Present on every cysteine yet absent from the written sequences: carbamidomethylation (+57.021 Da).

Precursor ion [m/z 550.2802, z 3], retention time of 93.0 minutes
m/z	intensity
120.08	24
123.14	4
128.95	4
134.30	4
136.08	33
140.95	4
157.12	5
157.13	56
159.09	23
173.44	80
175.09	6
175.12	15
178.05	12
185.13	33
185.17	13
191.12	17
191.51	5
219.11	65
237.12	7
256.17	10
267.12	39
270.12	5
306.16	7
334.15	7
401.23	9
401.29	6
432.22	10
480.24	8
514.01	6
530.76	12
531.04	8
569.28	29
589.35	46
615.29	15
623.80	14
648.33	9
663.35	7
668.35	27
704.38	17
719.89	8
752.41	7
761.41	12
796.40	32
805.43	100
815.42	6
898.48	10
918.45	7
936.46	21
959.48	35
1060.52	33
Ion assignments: y1 (175.12) | y3 (432.22) | y4 (569.28) | y5 (668.35) | y6 (796.40) | y7 (959.48) | y7²⁺ (480.24) | y8 (1060.52) | y8²⁺ (530.76) | y9²⁺ (623.80) | b2 (185.13) | b3 (256.17) | y9-NH3²⁺ (615.29) | a2 (157.13) | internal-AF-CO (191.12) | internal-AF (219.11) | internal-FW-CO (306.16) | internal-FW (334.15) | imm F (120.08) | imm Y (136.08) | imm W (159.09)
Best hit: ALAFWTYQVHQER 0.99
Mods: none
Molecular formula: C77H109N21O20
Error: +1.8 ppm
Cleavages seen: 10 of 12
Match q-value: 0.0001
Taxon: Mus musculus
Neutral mass: 1647.819 Da
Residues whose order the peaks leave open: A1-L2, Q11-E12

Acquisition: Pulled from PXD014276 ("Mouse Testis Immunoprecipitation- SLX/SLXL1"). The sample was prepared from Mus musculus. The peptides come from proteins digested with trypsin. Frag. method: HCD.